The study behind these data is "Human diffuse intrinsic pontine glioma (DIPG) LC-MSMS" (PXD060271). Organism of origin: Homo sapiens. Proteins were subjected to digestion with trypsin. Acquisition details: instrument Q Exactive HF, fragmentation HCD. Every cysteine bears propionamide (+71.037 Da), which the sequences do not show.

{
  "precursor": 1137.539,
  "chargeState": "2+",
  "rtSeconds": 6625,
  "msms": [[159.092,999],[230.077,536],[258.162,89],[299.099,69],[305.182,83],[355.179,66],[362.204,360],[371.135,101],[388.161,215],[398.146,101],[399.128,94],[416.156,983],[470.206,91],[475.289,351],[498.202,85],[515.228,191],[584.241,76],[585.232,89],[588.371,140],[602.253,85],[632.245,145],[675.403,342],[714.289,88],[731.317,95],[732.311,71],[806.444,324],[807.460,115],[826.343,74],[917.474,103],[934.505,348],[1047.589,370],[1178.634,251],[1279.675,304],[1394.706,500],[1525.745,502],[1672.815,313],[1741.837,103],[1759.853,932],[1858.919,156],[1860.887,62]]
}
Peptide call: DNWVSFMDTMLQMSILGSAK
Certainty: very strong
Chemical formula: C99H156N24O31S3
Intensity explained: 90%
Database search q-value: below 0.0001
Protein match: Fatty acid synthase (FASN, P49327)
Species: Homo sapiens
Neutral mass: 2273.063 Da
Stretches of unproven order: D1-N2, S18-K20
What each peak is: 305.182 [y3] | 362.204 [y4] | 475.289 [y5] | 588.371 [y6] | 675.403 [y7] | 806.444 [y8] | 934.505 [y9] | 1047.589 [y10] | 1178.634 [y11] | 1279.675 [y12] | 1394.706 [y13] | 1525.745 [y14] | 1672.815 [y15] | 1759.853 [y16] | 1858.919 [y17] | 230.077 [b2] | 416.156 [b3] | 515.228 [b4] | 602.253 [b5] | 917.474 [y9-NH3] | 1741.837 [y16-H2O] | 398.146 [b3-H2O] | 399.128 [b3-NH3] | 498.202 [b4-NH3] | 584.241 [b5-H2O] | 585.232 [b5-NH3] | 731.317 [b6-H2O] | 388.161 [a3] | 159.092 [immonium W]